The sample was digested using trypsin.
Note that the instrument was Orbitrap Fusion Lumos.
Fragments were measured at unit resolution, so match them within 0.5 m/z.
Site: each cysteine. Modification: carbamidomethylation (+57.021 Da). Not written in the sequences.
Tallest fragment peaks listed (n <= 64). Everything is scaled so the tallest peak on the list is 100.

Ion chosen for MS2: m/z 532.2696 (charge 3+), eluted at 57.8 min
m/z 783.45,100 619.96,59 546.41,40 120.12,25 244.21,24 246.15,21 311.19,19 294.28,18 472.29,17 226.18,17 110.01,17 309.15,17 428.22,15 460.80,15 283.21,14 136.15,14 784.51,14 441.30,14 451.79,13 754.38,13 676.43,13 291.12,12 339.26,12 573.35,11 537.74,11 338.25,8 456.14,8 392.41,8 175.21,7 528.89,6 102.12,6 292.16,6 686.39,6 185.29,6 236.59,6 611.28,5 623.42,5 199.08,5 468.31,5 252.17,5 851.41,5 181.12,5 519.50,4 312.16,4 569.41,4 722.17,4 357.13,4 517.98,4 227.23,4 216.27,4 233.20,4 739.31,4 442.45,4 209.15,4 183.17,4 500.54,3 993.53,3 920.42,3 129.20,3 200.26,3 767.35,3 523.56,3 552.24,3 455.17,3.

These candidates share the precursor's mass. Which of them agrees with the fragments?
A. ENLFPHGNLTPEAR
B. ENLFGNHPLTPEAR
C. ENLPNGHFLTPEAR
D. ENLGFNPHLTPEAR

Candidate B: ENLFGNHPLTPEAR.

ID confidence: secure, 99%
Peak annotations:
175.21: y1
246.15: y2
472.29: y4
573.35: y5
686.39: y6
783.45: y7
392.41: y7^2
920.42: y8
460.80: y8^2
517.98: y9^2
546.41: y10^2
619.96: y11^2
676.43: y12^2
244.21: b2
338.25: b6^2
226.18: b2-H2O
339.26: b3-H2O
102.12: a1
110.01: immonium H
120.12: immonium F
784.51: y7 13C